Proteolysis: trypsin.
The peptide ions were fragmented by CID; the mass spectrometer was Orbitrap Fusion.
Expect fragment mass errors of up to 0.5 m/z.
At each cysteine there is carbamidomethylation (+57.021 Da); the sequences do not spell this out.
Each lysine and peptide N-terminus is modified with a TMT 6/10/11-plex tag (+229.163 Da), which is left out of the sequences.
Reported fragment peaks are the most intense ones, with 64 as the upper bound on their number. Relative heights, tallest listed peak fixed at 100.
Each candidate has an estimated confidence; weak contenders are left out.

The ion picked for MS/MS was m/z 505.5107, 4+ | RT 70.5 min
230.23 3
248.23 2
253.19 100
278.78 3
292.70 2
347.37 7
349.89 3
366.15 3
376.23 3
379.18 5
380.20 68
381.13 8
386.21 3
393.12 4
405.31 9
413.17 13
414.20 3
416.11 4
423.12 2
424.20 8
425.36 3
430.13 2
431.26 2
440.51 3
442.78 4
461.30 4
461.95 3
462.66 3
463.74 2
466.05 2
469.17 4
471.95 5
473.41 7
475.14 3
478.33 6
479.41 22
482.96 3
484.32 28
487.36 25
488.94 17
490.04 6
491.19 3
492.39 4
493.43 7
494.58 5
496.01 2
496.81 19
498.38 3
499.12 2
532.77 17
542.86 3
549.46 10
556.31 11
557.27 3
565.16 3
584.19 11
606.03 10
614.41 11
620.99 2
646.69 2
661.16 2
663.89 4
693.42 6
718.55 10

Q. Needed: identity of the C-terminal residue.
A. It is arginine (R).

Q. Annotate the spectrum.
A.
- y3, 393.12
- b5^2, 405.31
- b2, 424.20
- b2 M+1, 425.36
- y12^3, 479.41
- b8^2 or y13^3, 532.77
- y9^2, 549.46
- y4, 556.31
- y4 M+1, 557.27
- b3, 584.19
- y10^2, 606.03
- b9^2, 614.41
- y5, 693.42
- y12^2, 718.55

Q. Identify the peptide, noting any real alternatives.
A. GHCPQLAAYVHYAFR (confidence 99%)

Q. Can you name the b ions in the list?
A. b2, b3, b5 and b9.